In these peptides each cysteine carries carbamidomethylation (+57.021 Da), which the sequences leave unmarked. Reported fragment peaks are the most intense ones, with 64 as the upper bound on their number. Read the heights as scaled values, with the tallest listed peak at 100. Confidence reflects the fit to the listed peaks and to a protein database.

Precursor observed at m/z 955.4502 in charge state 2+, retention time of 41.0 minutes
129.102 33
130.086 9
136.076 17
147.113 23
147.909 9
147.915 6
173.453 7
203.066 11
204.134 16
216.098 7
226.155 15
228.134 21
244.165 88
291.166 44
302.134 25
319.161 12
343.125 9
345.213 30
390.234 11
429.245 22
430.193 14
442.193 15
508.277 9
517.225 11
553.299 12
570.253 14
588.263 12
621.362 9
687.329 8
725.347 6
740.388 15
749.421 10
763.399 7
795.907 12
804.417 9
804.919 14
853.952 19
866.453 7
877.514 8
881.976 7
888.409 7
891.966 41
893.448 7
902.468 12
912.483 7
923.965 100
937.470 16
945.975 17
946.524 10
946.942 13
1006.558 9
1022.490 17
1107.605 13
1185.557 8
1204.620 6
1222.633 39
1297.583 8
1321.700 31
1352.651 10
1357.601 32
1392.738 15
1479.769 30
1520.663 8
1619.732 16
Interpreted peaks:
129.102  y1-H2O
130.086  y1-NH3
136.076  Imm-Y
147.113  y1
204.134  y2
291.166  y3
302.134  internal TAE
390.234  y4
553.299  y5
725.347  y7
888.409  y8
893.448  b8
946.942  p-NH3++
1022.490  b9
1185.557  b10
1357.601  b12
1520.663  b13
1619.732  b14
Interpretation: RYSISNTAEYGDYVSGK
Confidence in the match: 0.99
Also possible: -
Calculated monoisotopic mass: 1908.8854 Da
Error: +0.2 ppm
Intensity explained: 28%
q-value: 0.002
From protein: Ketol-acid reductoisomerase (NADP(+)) (ilvC, A0AA86AKT8)
Location: 249-265
Organism: Sulfurospirillum multivorans
Order not fixed by the main ion series: R1-A8, G11-D12

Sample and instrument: The study covers Sulfurospirillum multivorans and Sulfurospirillum cavolei NBRC 109482. The sample: material: cells; extract: crude extract, short SDS gel cleanup. Proteins were subjected to digestion with trypsin. Instrument: Orbitrap Fusion (fragmentation by HCD).